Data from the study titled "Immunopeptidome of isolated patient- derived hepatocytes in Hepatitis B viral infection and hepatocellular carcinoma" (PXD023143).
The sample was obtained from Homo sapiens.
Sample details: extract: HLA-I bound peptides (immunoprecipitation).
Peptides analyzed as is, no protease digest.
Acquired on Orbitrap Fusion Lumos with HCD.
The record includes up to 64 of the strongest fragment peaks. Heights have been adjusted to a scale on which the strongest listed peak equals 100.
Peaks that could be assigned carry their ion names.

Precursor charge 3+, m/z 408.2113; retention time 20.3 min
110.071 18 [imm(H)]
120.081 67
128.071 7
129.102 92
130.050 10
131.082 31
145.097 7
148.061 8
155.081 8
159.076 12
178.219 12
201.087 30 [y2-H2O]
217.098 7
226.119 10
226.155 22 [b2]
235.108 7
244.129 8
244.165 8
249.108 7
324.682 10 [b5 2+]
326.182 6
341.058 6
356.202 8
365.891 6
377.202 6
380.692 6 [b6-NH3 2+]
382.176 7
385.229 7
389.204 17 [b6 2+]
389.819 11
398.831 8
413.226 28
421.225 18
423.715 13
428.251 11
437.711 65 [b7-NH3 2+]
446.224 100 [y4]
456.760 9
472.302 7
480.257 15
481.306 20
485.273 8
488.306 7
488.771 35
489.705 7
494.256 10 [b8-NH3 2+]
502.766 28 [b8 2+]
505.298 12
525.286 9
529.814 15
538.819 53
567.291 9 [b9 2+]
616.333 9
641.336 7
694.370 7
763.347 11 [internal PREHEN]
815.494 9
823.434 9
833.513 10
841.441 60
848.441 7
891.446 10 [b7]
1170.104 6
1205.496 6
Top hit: KPREHENLEA [99%]
Modifications: none; Chemical formula: C51H83N17O18; Error: +1.5 ppm; Protein match: Junctional cadherin 5-associated protein (JCAD, Q9P266); Residues: 127-136; Species: Homo sapiens